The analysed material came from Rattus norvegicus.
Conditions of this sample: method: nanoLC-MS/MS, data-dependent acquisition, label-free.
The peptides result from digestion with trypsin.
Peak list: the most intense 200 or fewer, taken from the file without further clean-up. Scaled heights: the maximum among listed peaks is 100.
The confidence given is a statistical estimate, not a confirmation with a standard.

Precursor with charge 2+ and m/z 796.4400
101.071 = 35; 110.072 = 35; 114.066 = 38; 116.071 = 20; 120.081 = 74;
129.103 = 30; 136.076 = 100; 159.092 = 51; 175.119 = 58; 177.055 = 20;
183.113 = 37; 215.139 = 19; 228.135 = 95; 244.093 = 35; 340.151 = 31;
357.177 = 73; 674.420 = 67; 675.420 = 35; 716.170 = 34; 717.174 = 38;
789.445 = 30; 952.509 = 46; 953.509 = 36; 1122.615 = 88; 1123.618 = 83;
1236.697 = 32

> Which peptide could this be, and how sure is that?
1. LNELGLYDVVSTLR: 0.99

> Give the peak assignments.
136.076 imm Y, 175.119 y1, 215.139 int(TL), 228.135 b2, 244.093 int(NE), 340.151 b3-17, 357.177 b3, 674.420 y6, 675.420 y6 isotope, 789.445 y7, 952.509 y8, 953.509 y8 isotope, 1122.615 y10, 1123.618 y10 isotope

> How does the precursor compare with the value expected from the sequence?
theoretical_mz=796.4381; error=+2.3 ppm.

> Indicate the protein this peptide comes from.
Inducible T-cell co-stimulator ligand (Icoslg, F1LVL2), residues 198 to 211; it is shared, with other genes numbering 1.

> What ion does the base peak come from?
m/z 136.076 is identified as imm Y, representing the immonium ion of tyrosine.

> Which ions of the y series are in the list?
y1, y6, y7, y8 and y10.